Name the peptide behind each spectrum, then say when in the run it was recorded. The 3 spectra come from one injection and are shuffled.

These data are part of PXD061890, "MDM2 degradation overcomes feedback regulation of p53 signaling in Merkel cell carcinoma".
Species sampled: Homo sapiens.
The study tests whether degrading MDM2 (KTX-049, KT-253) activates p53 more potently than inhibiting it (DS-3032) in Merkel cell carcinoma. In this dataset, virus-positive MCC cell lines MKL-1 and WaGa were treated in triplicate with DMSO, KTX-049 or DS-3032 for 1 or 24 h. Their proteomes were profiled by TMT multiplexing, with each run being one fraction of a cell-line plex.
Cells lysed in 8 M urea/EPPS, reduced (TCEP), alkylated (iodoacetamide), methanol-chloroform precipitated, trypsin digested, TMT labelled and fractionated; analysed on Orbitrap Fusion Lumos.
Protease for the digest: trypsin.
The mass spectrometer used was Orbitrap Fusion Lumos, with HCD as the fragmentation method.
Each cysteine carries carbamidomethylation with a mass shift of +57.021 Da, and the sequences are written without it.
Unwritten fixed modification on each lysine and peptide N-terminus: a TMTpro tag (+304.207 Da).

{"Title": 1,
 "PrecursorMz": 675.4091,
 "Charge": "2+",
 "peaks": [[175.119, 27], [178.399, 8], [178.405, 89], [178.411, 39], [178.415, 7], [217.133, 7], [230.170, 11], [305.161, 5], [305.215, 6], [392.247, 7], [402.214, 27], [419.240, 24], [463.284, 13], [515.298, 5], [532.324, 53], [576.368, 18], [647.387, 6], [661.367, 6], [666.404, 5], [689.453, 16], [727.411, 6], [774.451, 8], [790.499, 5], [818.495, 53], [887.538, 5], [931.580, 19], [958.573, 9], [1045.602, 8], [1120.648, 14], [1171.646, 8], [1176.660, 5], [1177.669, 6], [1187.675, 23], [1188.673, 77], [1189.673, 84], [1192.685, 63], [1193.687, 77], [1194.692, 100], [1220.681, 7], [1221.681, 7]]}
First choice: SAILEIPFR
Estimated confidence: 0.99
Annotated peaks: 175.119 -> y1, 305.161 -> y2-NH3, 305.215 -> tag ion, 392.247 -> b1, 402.214 -> y3-NH3, 419.240 -> y3, 463.284 -> b2, 515.298 -> y4-NH3, 532.324 -> y4, 576.368 -> b3, 661.367 -> y5, 666.404 -> prec-H2O^2+, 689.453 -> b4, 774.451 -> y6, 790.499 -> a5, 818.495 -> b5, 887.538 -> y7, 931.580 -> b6, 958.573 -> y8
tR = 71.8 min

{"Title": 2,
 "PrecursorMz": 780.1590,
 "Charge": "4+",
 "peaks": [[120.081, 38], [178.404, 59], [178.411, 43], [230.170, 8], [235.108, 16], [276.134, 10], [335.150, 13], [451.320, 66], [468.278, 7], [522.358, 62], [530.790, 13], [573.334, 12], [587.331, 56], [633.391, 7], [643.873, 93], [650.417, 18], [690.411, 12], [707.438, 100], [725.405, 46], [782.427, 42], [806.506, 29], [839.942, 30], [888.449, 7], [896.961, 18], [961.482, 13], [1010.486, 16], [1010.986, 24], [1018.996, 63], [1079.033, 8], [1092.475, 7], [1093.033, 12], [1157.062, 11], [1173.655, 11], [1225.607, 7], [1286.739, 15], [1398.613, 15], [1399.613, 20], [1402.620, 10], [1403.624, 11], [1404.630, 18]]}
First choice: TSRPENAIIYNN[Deamidated]NEDFQVGQAK
Estimated confidence: 0.90
Other contenders: TSRPENAIIYNNN[Deamidated]EDFQVGQAK, probability 0.05
The fragments leave the site open.
Annotated peaks (first sequence): 120.081 -> Imm-F, 276.134 -> int FQ, 451.320 -> y1, 522.358 -> y2, 530.790 -> b7^2+, 587.331 -> b8^2+, 633.391 -> y3-NH3, 643.873 -> b9^2+, 650.417 -> y3, 690.411 -> y4-NH3, 707.438 -> y4, 725.405 -> b10^2+, 782.427 -> b11^2+, 806.506 -> y5, 839.942 -> b12^2+, 888.449 -> b13-NH3^2+, 896.961 -> b13^2+, 961.482 -> b14^2+, 1010.486 -> b15-NH3^2+, 1010.986 -> b15-NH3^2+ isotope, 1018.996 -> b15^2+, 1173.655 -> b8, 1225.607 -> b19-H2O^2+, 1286.739 -> b9
tR = 39.2 min

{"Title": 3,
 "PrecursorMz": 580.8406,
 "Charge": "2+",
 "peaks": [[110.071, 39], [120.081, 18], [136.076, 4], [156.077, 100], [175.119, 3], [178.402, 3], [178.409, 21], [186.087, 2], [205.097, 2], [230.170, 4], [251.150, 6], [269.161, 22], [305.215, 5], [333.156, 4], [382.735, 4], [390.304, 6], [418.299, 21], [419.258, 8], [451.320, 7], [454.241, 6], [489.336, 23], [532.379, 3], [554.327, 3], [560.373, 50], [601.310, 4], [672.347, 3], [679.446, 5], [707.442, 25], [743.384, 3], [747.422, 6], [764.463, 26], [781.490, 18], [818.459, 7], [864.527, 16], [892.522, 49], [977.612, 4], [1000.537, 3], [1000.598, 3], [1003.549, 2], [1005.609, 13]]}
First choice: LAAFGQLH
Estimated confidence: 0.99
Annotated peaks: 110.071 -> Imm-H, 120.081 -> Imm-F, 156.077 -> y1, 186.087 -> int GQ, 205.097 -> int FG, 251.150 -> y2-H2O, 269.161 -> y2, 305.215 -> tag ion, 333.156 -> int FGQ, 390.304 -> a1, 418.299 -> b1, 454.241 -> y4, 489.336 -> b2, 532.379 -> a3, 560.373 -> b3, 601.310 -> y5, 672.347 -> y6, 679.446 -> a4, 707.442 -> b4, 743.384 -> y7, 764.463 -> b5, 864.527 -> a6, 892.522 -> b6, 977.612 -> a7, 1005.609 -> b7
tR = 45.3 min